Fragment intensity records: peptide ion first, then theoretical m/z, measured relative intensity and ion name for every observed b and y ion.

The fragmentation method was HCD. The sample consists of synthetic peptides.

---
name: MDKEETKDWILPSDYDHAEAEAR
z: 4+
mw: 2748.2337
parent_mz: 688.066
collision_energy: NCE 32
Mz: [175.119, 246.156, 247.075, 375.170, 392.191, 446.236, 449.704, 454.197, 489.216, 504.212, 531.236, 575.278, 582.255, 588.749, 632.265, 633.255, 638.798, 646.315, 680.792, 695.340, 734.303, 737.334, 783.374, 792.355, 793.876, 835.063, 862.398, 873.405, 898.401, 977.424, 1061.465, 1163.504, 1176.492, 1263.524, 1276.588, 1360.576, 1389.672]
ab: [3, 14, 3, 1, 6, 6, 2, 11, 3, 4, 6, 9, 6, 6, 14, 7, 7, 15, 100, 3, 3, 28, 11, 2, 3, 2, 3, 2, 6, 3, 3, 2, 2, 3, 3, 5, 2]
ann: ["y1", "y2", "b2", "b3", "y7++", "y4", "y8++", "y12+++", "b8++", "b4", "y9++", "y5", "b9++", "y10++", "y11++", "b5", "b10++", "y6", "y12++", "b11++", "b6", "y13++", "y7", "b20+++", "y14++", "y21+++", "b7", "y22+++", "y8", "b8", "y9", "b9", "y10", "y11", "b10", "y12", "b11"]

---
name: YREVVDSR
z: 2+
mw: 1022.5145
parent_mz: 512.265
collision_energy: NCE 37
Mz: [175.119, 262.151, 320.172, 377.178, 449.214, 476.246, 548.283, 575.315, 647.351, 704.357, 762.378, 849.410]
ab: [11, 100, 3, 2, 4, 3, 3, 4, 5, 11, 61, 2]
ann: ["y1", "y2", "b2", "y3", "b3", "y4", "b4", "y5", "b5", "y6", "b6", "b7"]

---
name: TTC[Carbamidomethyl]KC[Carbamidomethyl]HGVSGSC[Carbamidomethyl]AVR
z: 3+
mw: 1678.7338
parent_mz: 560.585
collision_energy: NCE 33
Mz: [175.119, 203.103, 274.187, 345.224, 394.663, 423.173, 472.707, 491.228, 505.255, 515.248, 592.287, 595.264, 649.309, 651.259, 659.311, 736.341, 739.326, 789.850, 835.409, 892.431, 1029.489, 1189.520]
ab: [11, 21, 4, 5, 5, 20, 6, 3, 11, 8, 10, 12, 31, 4, 20, 100, 73, 17, 15, 34, 8, 4]
ann: ["y1", "b2", "y2", "y3", "b6++", "b7++", "b8++", "b4", "y4", "y10++", "y5", "y11++", "y6", "b5", "y12++", "y7", "y13++", "y14++", "y8", "y9", "y10", "y11"]

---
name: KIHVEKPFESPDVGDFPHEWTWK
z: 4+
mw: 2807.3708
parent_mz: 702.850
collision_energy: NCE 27
Mz: [147.113, 492.240, 554.811, 565.775, 598.327, 701.333, 704.367, 807.373, 810.718, 839.925, 856.405, 983.473]
ab: [25, 50, 25, 75, 25, 25, 25, 75, 25, 100, 75, 25]
ann: ["y1", "y7++", "b9++", "y8++", "b10++", "y11++", "b12++", "y13++", "y20+++", "b15++", "y21+++", "y7"]

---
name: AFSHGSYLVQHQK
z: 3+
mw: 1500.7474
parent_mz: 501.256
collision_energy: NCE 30
Mz: [147.113, 206.619, 219.113, 275.171, 320.182, 376.724, 412.230, 500.225, 530.283, 540.289, 587.257, 598.812, 614.299, 639.357, 642.328, 715.862, 750.321, 752.441, 863.405, 915.505, 962.473, 1059.558, 1090.532]
ab: [41, 5, 32, 25, 28, 5, 55, 13, 23, 72, 19, 40, 21, 78, 100, 17, 76, 23, 68, 5, 7, 25, 5]
ann: ["y1", "y3++", "b2", "y2", "y5++", "y6++", "y3", "b5", "y9++", "y4", "b6", "y10++", "b11++", "y5", "y11++", "y12++", "b7", "y6", "b8", "y7", "b9", "y9", "b10"]

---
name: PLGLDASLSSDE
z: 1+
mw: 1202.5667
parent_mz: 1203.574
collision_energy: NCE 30
Mz: [211.144, 268.166, 381.250, 437.151, 496.277, 567.314, 637.268, 654.346, 767.430, 1056.521]
ab: [27, 41, 29, 10, 100, 34, 13, 40, 19, 20]
ann: ["b2", "b3", "b4", "y4", "b5", "b6", "y6", "b7", "b8", "b11"]

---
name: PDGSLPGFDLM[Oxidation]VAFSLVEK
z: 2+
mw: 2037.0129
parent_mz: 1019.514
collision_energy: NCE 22
Mz: [270.108, 357.140, 470.225, 784.905, 841.447, 1267.660, 1568.803]
ab: [14, 14, 50, 43, 14, 7, 100]
ann: ["b3", "b4", "b5", "y14++", "y15++", "y11", "y14"]

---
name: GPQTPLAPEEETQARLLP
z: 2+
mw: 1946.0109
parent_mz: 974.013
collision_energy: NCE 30
Mz: [155.081, 283.140, 384.188, 481.241, 569.377, 594.325, 641.836, 665.362, 697.436, 782.422, 798.483, 927.526, 1056.568, 1185.611, 1282.664, 1353.701, 1466.785, 1563.838, 1664.885]
ab: [12, 20, 46, 2, 3, 7, 2, 24, 2, 4, 5, 5, 5, 2, 100, 22, 6, 58, 5]
ann: ["b2", "b3", "b4", "b5", "y5", "b6", "y11++", "b7", "y6", "y14++", "y7", "y8", "y9", "y10", "y11", "y12", "y13", "y14", "y15"]

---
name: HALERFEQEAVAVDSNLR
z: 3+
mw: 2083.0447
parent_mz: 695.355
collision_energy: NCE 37
Mz: [175.119, 209.103, 226.119, 288.203, 304.169, 322.187, 377.703, 402.246, 442.225, 451.230, 489.278, 506.254, 570.775, 604.305, 606.294, 655.828, 691.347, 703.373, 754.399, 774.410, 817.418, 873.479, 881.940, 883.442, 938.482, 944.516, 974.000, 1011.501, 1073.559, 1140.543, 1201.617, 1211.580, 1310.649, 1330.660, 1381.686, 1477.728]
ab: [34, 83, 6, 6, 17, 5, 1, 4, 11, 6, 100, 29, 66, 39, 61, 8, 5, 36, 1, 82, 9, 33, 10, 9, 43, 25, 63, 8, 10, 13, 5, 12, 3, 3, 2, 3]
ann: ["y1", "b2", "b4++", "y2", "b5++", "b3", "b6++", "y3", "b7++", "b4", "y4", "b8++", "b9++", "y5", "b10++", "b11++", "b12++", "y6", "b6", "y7", "y14++", "y8", "y15++", "b7", "y16++", "y9", "y17++", "b8", "y10", "b9", "y11", "b10", "b11", "y12", "b12", "y13"]

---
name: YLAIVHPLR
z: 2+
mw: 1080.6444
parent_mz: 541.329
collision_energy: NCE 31
Mz: [175.119, 261.661, 277.155, 288.203, 311.195, 348.192, 367.737, 385.256, 403.256, 459.798, 461.276, 522.315, 621.383, 734.467, 805.504, 918.588]
ab: [19, 4, 41, 39, 11, 40, 11, 27, 28, 15, 4, 44, 57, 29, 100, 11]
ann: ["y1", "y4++", "b2", "y2", "y5++", "b3", "y6++", "y3", "y7++", "y8++", "b4", "y4", "y5", "y6", "y7", "y8"]

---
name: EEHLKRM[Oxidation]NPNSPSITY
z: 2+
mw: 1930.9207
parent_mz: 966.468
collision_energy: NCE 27
Mz: [283.129, 396.151, 509.235, 580.298, 633.306, 637.330, 667.330, 676.822, 725.349, 768.865, 825.407, 837.425, 875.931, 878.425, 901.946, 940.467, 992.468, 1054.510, 1265.606, 1295.605, 1352.638, 1423.700]
ab: [9, 34, 22, 69, 6, 9, 19, 22, 12, 41, 100, 44, 91, 34, 19, 9, 6, 31, 12, 12, 25, 9]
ann: ["y2", "b3", "b4", "y5", "b10++", "b5", "y6", "b11++", "b12++", "b13++", "b14++", "y14++", "b15++", "y8", "y15++", "b7", "y9", "b8", "b10", "y11", "b11", "y12"]

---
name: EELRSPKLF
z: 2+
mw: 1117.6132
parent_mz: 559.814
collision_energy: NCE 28
Mz: [166.086, 259.092, 279.170, 407.265, 420.732, 430.771, 477.274, 495.293, 504.318, 528.278, 591.350, 615.310, 747.451, 840.457, 860.535, 953.541]
ab: [9, 8, 31, 2, 10, 12, 100, 4, 3, 4, 2, 7, 2, 58, 5, 3]
ann: ["y1", "b2", "y2", "y3", "b7++", "y7++", "b8++", "y8++", "y4", "b4", "y5", "b5", "y6", "b7", "y7", "b8"]